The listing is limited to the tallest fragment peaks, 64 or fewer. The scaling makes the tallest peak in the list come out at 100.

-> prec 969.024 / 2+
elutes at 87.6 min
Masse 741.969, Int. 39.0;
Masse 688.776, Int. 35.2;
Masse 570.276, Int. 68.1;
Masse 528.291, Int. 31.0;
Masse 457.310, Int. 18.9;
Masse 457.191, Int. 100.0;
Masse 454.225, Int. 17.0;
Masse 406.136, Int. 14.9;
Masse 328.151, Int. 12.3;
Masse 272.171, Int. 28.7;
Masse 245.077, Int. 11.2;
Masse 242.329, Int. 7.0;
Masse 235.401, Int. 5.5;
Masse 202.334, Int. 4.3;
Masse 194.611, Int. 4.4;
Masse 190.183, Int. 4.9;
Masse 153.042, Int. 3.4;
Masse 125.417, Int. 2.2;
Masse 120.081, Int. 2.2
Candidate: [Formyl]-ALDELVITGVPTTAPFHK
Certainty: uncertain
Neutral mass: 1936.033 Da
Fragment ions: 120.081 immonium F, 245.077 int DE, 328.151 b3, 457.191 b4, 528.291 y4, 570.276 b5

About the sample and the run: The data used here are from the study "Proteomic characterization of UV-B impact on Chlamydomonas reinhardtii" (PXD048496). Sampled organism(s): Chlamydomonas reinhardtii. Sample conditions: material: cells, membrane-enriched pellet; treatment: UV-B; time: 16 h; medium: High Salt Medium. Peptides were generated by digestion with trypsin. Analysis was carried out on Q Exactive HF.